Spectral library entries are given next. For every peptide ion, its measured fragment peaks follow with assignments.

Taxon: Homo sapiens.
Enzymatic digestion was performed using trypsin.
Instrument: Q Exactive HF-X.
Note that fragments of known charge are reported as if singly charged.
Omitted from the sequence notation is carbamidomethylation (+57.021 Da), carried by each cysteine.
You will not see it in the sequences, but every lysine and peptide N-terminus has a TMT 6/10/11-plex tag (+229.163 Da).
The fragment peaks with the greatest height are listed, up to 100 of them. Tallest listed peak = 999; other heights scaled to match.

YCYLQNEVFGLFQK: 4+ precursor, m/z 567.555
```
101.07   108 (imm. Q)
102.06   67 (imm. E)
103.05   39
116.02   58
120.08   999 (imm. F)
136.08   376 (imm. Y)
138.09   32
164.11   24
165.10   52
181.06   22
183.11   23
195.11   62
198.09   20
199.07   31
201.12   25
205.10   40 (int FG)
216.10   58 (int NE-CO)
219.15   42 (int VF-CO)
225.10   37
226.08   133 (int NE-H2O)
227.07   23
230.17   191 (cleaved tag)
233.17   20 (int LF-CO)
242.15   23 (int LQ)
243.11   75 (int QN)
243.67   42
244.09   158 (int NE)
244.16   51 (y2-NH3(2+))
247.14   27 (int VF)
261.16   29 (int LF)
276.13   74 (int FQ)
304.17   39 (int VFG)
318.18   30 (int FGL)
338.10   40
343.16   55 (int NEV)
354.14   36 (int QNE-H2O)
355.13   84
372.15   48 (int QNE)
376.28   619 (y1)
391.16   37
393.23   144 (b1)
400.28   27
408.19   20
410.26   72
426.20   31
454.19   30
457.30   20
462.26   49
486.32   40 (y2-H2O)
487.31   238 (y2-NH3)
504.34   529 (y2)
525.27   97 (a2)
553.27   554 (b2)
559.35   36
616.37   21
624.37   23
625.32   28
634.38   59 (y3-NH3)
651.40   304 (y3)
655.36   26
674.38   43
675.38   86
688.33   227 (a3)
716.33   660 (b3)
764.49   33 (y4)
801.42   79 (a4)
804.42   38
813.49   21
821.51   110 (y5)
829.41   412 (b4)
919.45   43
920.45   87
929.48   24 (y13-NH3(2+))
957.47   233 (b5)
968.58   103 (y6)
1003.49   118
1003.60   21
1020.50   32
1054.49   38 (b6-NH3)
1062.64   75
1069.65   27
1071.51   121 (b6)
1088.66   56
1153.70   55
1173.71   53
1183.53   54 (b7-NH3)
1191.72   26
1200.56   328 (b7)
1239.76   76
1257.76   30
1282.60   22 (b8-NH3)
1299.62   28 (b8)
1324.81   87
1342.82   38
1409.86   41
1494.91   26
1579.97   26
1597.97   36
1665.02   28
1683.03   21
```
P(correct): 0.99

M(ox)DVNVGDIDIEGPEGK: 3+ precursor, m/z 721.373
```
102.05   50 (imm. E)
110.07   162
120.08   38
136.08   41
155.08   147 (int GP)
158.09   25
173.06   38 (int GD)
173.15   49
175.12   136
176.16   35
183.11   28
186.12   30 (int VN-CO)
186.15   28
187.07   31 (int EG)
188.16   34
199.11   108 (int PE-CO)
201.12   322 (int DI-CO)
214.12   38 (int VN)
215.10   27 (int DV)
215.14   31 (int IE-CO)
227.10   135 (int PE)
229.12   247 (int DI)
230.17   611 (cleaved tag)
240.13   29
243.13   49 (int IE)
247.20   24
248.18   100
266.11   37 (int EGP-H2O)
272.12   101 (int VGD)
284.12   60 (int EGP)
286.14   78 (int GDI)
300.16   24 (int IEG)
312.17   72
344.15   58 (int DID)
344.21   32
365.24   25
369.14   25
374.22   28
375.73   24
376.28   267 (y1)
377.21   47 (b1)
386.17   28 (int NVGD)
393.23   56
401.17   137 (int GDID)
401.23   25
428.23   157 (b2-CH4SO)
433.30   901 (y2)
489.36   32
492.23   172 (b2)
500.24   41
527.30   76 (b3-CH4SO)
540.30   30
542.35   57
544.33   160 (y3-H2O)
562.34   372 (y3)
563.31   189 (a3)
591.30   287 (b3)
613.39   62
629.35   101
641.35   230 (b4-CH4SO)
641.38   106 (y4-H2O)
659.39   999 (y4)
673.41   31
675.36   25
698.40   28 (y5-H2O)
705.34   672 (b4)
716.41   900 (y5)
740.42   200 (b5-CH4SO)
759.39   80
776.42   110 (a5)
797.44   52 (b6-CH4SO)
804.41   387 (b5)
813.50   40
827.45   135 (y6-H2O)
844.41   36 (b6-NH3)
845.46   318 (y6)
856.52   28
861.43   106 (b6)
903.47   28
912.46   377 (b7-CH4SO)
958.54   45 (y7)
959.43   98 (b7-NH3)
967.51   43
976.46   537 (b7)
1025.55   48 (b8-CH4SO)
1050.54   45
1073.57   44 (y8)
1089.54   42 (b8)
1140.57   374 (b9-CH4SO)
1187.55   59 (b9-NH3)
1204.57   275 (b9)
1283.71   28
1284.62   42
1285.73   59
1286.64   40
1397.82   60
1423.83   132
1441.84   582
1441.91   44
1442.77   222
```
P(correct): 0.99

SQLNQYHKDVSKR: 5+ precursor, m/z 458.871
```
101.07   23 (imm. Q)
110.07   56 (imm. H)
136.08   52 (imm. Y)
167.06   10
173.15   12
175.12   39 (y1)
176.16   10
209.14   19
213.91   12
225.04   18
230.17   108 (cleaved tag)
239.09   17
280.22   15
294.22   17
299.06   13
316.22   11
317.20   56 (b1)
334.23   59
336.76   12
350.76   21
376.28   18
400.29   19
417.27   36 (a2)
427.25   18 (b2-H2O)
437.62   24
445.26   218 (b2)
463.31   59
473.29   19
510.33   13
513.32   16
530.35   17 (a3)
558.35   63 (b3)
610.36   14 (int HKD)
610.39   77
644.34   19
672.39   39 (b4)
677.40   12
718.48   215 (y4)
759.50   22
783.42   12 (b5-NH3)
790.49   12
800.45   14 (b5)
1060.66   11
1146.74   24
1170.69   39
1173.70   14
1190.76   55 (y6)
1200.75   13
1203.76   15
1217.79   133
1221.79   209
1308.83   20
1327.82   227 (y7)
1334.76   44
1374.84   41
1375.91   999
1444.79   20
1447.80   11
1473.86   15 (y8-NH3)
1490.89   117 (y8)
1500.87   24
1575.86   14
1601.92   88 (y9-NH3)
1618.94   71 (y9)
1628.93   25
1697.94   29
1715.96   36 (y10-NH3)
1732.99   99 (y10)
1743.96   54
2134.26   19
```
P(correct): 0.99

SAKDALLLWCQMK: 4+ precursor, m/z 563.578
```
101.07   35 (imm. Q)
102.05   59
104.05   12 (imm. M)
110.07   117
120.08   87
132.08   28
133.04   86 (imm. C(cam))
133.09   11
136.08   38
159.09   332 (imm. W)
167.08   11
170.06   15
173.15   14
175.12   35
178.06   19
183.15   14
187.09   16
191.08   384
204.11   15
210.03   22
222.09   11
229.17   16
230.17   498 (cleaved tag)
248.18   65
259.14   999
276.17   15
287.14   79
288.20   13
289.10   16 (int CQ)
304.02   36
309.19   16
313.24   42
330.27   47
333.69   11
335.18   13
338.10   11
347.69   18
376.28   367 (y1)
386.26   17
388.19   17
404.44   11
415.20   16
416.18   20
447.31   12
456.27   20
471.31   13
473.29   34 (int KD)
486.30   13
489.36   14
490.32   27
507.32   198 (y2)
534.34   11
584.32   16
601.35   77
618.35   51 (y3-NH3)
620.90   21
621.91   42
635.38   133 (y3)
651.32   11
684.39   12
694.37   15
695.36   16
711.39   11
712.38   169
779.37   11
795.41   90 (y4)
813.49   16
822.42   14
823.42   94
840.44   103
860.52   207 (b4)
931.56   198 (b5)
981.48   13 (y5)
1016.65   125 (a6)
1044.65   675 (b6)
1126.70   100
1129.73   127 (a7)
1157.73   814 (b7)
1270.81   332 (b8)
1368.86   40
2233.29   22
```
P(correct): 0.99

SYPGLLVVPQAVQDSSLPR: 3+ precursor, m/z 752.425
```
101.07   106 (imm. Q)
102.05   110
104.05   38
110.07   458
115.09   96
120.08   300
136.08   331 (imm. Y)
155.08   87 (int PG)
157.13   86
159.09   87
169.13   39
175.12   199 (y1)
175.16   36
176.16   46
183.15   42
185.13   67
188.16   43
198.12   45 (int PQ-CO)
199.11   72
201.12   62 (int SL)
213.09   45
226.12   265 (int PQ)
227.10   79
229.12   64
229.17   38
230.17   875 (cleaved tag)
248.18   100
252.11   64
255.15   110 (y2-NH3)
272.17   198 (y2)
297.16   265 (int PQA)
300.11   55
301.21   37
304.69   62
317.20   82 (b1)
329.24   44
343.25   54
368.23   52 (y3-NH3)
376.28   456
385.26   62 (y3)
388.24   91
396.22   69 (int VPQA)
413.13   37
430.76   47
434.26   39
447.31   61
463.31   242
473.33   103
480.27   248 (b2)
480.31   53
501.32   61
506.81   43
539.34   53
558.34   48
559.32   276 (y5)
572.33   96
576.39   50
597.32   104
604.33   74
607.33   118
623.34   53
633.41   57
634.34   435 (b4)
647.43   59
653.38   54
655.37   49
664.38   111
674.35   143 (y6)
687.37   72
696.38   50
706.92   49
719.43   183 (a5)
720.39   162
747.42   999 (b5)
768.41   51
770.39   108
771.44   95
802.41   130 (y7)
821.43   65
860.51   743 (b6)
892.47   152
896.44   252
901.47   150 (y8)
959.58   292 (b7)
972.51   230 (y9)
994.50   54
1031.63   43
1058.65   90 (b8)
1059.62   68
1065.55   53
1100.57   73 (y10)
1146.73   37
1185.58   52
1197.62   805 (y11)
1299.75   75
1346.75   59
1556.73   37
1684.78   141
2177.20   53
2225.22   65
```
P(correct): 0.99